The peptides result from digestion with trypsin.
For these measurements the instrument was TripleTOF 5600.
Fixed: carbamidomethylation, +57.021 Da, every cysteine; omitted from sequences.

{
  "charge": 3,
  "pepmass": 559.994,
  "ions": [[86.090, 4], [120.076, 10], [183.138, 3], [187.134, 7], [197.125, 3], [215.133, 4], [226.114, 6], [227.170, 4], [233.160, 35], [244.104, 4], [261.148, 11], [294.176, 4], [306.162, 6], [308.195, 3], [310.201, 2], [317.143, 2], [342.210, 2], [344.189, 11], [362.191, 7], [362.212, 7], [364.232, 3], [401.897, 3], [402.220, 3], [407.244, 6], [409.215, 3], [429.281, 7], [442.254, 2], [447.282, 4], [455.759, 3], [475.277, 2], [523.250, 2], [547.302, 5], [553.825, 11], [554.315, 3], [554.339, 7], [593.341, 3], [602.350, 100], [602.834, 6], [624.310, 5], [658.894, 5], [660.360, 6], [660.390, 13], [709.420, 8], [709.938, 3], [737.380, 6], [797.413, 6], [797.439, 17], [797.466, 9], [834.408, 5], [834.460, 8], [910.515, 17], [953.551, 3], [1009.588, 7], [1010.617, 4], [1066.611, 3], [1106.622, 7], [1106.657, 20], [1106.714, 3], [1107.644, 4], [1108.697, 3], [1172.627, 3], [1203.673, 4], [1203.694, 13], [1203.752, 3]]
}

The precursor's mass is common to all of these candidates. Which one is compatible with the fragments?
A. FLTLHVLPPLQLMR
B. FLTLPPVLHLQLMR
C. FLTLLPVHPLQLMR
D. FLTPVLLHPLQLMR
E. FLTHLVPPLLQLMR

Candidate B. The b and y ions that match come to 8 for A, 14 for B, 8 for C, 6 for D and 6 for E.

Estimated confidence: 0.99
Explained peaks:
ion	m/z
internal PV	197.125
a2	233.160
y2	306.162
internal LPP	308.195
b3-H2O	344.189
b3	362.212
internal LHL	364.232
y3-NH3	402.220
y7++	455.759
y4	547.302
y9++	553.825
precursor-NH3+++	554.315
b5-H2O	554.339
y10++	602.350
y11++	658.894
y5	660.390
y12++	709.420
y6	797.439
y7	910.515
y8	1009.588
y9	1106.657
y10	1203.694